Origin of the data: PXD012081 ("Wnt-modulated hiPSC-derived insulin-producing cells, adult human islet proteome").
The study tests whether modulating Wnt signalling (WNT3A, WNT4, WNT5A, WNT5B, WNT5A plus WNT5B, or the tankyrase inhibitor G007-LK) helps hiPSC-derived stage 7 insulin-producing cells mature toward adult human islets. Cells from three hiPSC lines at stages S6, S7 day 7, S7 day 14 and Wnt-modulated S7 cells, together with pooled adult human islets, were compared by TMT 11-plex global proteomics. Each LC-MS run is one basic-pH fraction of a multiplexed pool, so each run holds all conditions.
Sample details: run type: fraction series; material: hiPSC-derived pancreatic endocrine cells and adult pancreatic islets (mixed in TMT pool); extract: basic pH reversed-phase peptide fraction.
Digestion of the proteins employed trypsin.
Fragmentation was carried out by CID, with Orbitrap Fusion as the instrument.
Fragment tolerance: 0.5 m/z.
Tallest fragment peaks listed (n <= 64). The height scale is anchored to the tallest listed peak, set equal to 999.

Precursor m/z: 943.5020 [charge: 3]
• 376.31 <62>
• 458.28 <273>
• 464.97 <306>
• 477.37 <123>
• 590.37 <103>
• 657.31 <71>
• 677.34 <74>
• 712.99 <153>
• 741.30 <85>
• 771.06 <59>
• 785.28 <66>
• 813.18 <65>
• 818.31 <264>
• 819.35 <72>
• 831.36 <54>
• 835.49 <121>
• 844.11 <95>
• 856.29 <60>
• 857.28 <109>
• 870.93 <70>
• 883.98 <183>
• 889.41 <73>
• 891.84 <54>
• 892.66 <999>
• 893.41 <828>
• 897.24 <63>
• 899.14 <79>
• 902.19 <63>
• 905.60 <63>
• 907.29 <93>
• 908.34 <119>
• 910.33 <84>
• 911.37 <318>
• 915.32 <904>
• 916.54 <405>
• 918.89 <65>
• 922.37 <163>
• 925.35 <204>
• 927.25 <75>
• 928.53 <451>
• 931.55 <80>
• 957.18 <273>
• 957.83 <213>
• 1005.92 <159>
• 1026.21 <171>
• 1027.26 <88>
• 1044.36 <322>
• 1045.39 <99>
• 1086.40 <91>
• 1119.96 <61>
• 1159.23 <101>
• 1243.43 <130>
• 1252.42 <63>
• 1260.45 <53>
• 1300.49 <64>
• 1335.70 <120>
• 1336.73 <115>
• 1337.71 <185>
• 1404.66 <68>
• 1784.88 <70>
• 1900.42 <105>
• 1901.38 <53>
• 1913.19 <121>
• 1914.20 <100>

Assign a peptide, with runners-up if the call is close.
[+229.1629]-LGQERDPGGITAGSTDEPPMLTK[+229.1629] (99%)

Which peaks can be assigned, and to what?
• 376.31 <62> y1
• 458.28 <273> y6 2+
• 464.97 <306> b6 2+
• 477.37 <123> y2
• 590.37 <103> y3
• 657.31 <71> b4
• 677.34 <74> b11 2+
• 712.99 <153> b12 2+
• 741.30 <85> b13 2+
• 771.06 <59> ?
• 785.28 <66> ?
• 813.18 <65> b5
• 818.31 <264> y5
• 819.35 <72> y5 isotope
• 831.36 <54> ?
• 835.49 <121> b15 2+
• 844.11 <95> ?
• 856.29 <60> ?
• 857.28 <109> ?
• 870.93 <70> ?
• 883.98 <183> b16-H2O 2+
• 889.41 <73> ?
• 891.84 <54> ?
• 892.66 <999> b16 2+
• 893.41 <828> ?
• 897.24 <63> y6-H2O
• 899.14 <79> ?
• 902.19 <63> y16 2+
• 905.60 <63> ?
• 907.29 <93> ?
• 908.34 <119> ?
• 910.33 <84> b6-H2O
• 911.37 <318> b6-NH3
• 915.32 <904> y6
• 916.54 <405> ?
• 918.89 <65> ?
• 922.37 <163> ?
• 925.35 <204> ?
• 927.25 <75> ?
• 928.53 <451> b6
• 931.55 <80> ?
• 957.18 <273> b17 2+
• 957.83 <213> ?
• 1005.92 <159> b18 2+
• 1026.21 <171> ?
• 1027.26 <88> ?
• 1044.36 <322> y7
• 1045.39 <99> y7 isotope
• 1086.40 <91> y19 2+
• 1119.96 <61> b20 2+
• 1159.23 <101> y8
• 1243.43 <130> y22 2+ or y9-NH3
• 1252.42 <63> b10
• 1260.45 <53> y9
• 1300.49 <64> ?
• 1335.70 <120> b11-H2O
• 1336.73 <115> b11-H2O isotope
• 1337.71 <185> ?
• 1404.66 <68> y11
• 1784.88 <70> b16
• 1900.42 <105> ?
• 1901.38 <53> ?
• 1913.19 <121> ?
• 1914.20 <100> ?

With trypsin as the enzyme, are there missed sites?
1 missed: after R5.

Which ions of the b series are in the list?
b4, b5, b6, b10, b11, b12, b13, b15, b16, b17, b18 and b20.

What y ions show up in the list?
y1, y2, y3, y5, y6, y7, y8, y9, y11, y16 and y19.